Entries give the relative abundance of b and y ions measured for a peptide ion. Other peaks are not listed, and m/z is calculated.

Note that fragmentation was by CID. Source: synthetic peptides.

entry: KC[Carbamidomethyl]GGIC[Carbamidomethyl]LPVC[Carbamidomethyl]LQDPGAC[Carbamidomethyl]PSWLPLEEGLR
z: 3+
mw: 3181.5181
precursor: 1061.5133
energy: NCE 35
m/z (Th);height (%);annotation
345.224;2;y3
474.267;4;y4
516.260;4;b5
603.310;2;y5
629.809;3;b11(2+)
648.851;10;y11(2+)
676.291;5;b6
693.838;2;b12(2+)
716.394;1;y6
728.866;12;y12(2+)
751.352;7;b13(2+)
789.375;31;b7
813.446;71;y7
828.389;2;b15(2+)
841.422;100;y15(2+)
863.907;9;b16(2+)
886.427;2;b8
898.935;23;y16(2+)
926.531;25;y8
943.923;18;b17(2+)
962.965;7;y17(2+)
985.496;14;b9
992.449;3;b18(2+)
1019.507;8;y18(2+)
1035.965;6;b19(2+)
1099.522;9;y19(2+)
1112.610;7;y9
1129.005;12;b20(2+)
1145.526;4;b10
1185.547;29;b21(2+)
1197.583;35;y21(2+)
1199.642;9;y10
1234.073;2;b22(2+)
1254.125;4;y22(2+)
1258.610;5;b11
1290.615;3;b23(2+)
1296.695;46;y11
1334.140;7;y23(2+)
1355.136;4;b24(2+)
1386.669;9;b12
1419.658;5;b25(2+)
1456.725;14;y12
1501.696;46;b13
1504.710;5;b27(2+)
1527.762;4;y13
1584.784;2;y14
1681.837;12;y15
1726.807;5;b16
1796.864;4;y16
1886.838;3;b17

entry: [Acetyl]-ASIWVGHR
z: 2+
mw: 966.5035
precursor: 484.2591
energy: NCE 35
m/z (Th);height (%);annotation
175.119;7;y1
201.087;7;b2
312.178;10;y2
314.171;26;b3
327.677;14;y5(2+)
369.199;58;y3
384.219;15;y6(2+)
397.203;1;b7(2+)
427.735;35;y7(2+)
468.268;49;y4
500.250;29;b4
599.319;8;b5
654.347;100;y5
656.340;5;b6
767.431;4;y6
793.399;7;b7
854.463;2;y7

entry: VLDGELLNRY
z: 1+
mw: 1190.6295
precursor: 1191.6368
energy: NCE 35
m/z (Th);height (%);annotation
627.335;1;b6
678.393;17;y5
864.457;100;y7
979.484;3;y8
1010.563;5;b9

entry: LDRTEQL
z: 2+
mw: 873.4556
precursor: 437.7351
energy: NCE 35
m/z (Th);height (%);annotation
132.102;9;y1
229.118;7;b2
260.160;9;y2
308.158;4;b5(2+)
372.188;100;b6(2+)
381.193;4;y6(2+)
385.219;7;b3
486.267;5;b4
490.251;2;y4
615.310;33;b5
646.352;7;y5
743.368;51;b6
761.379;7;y6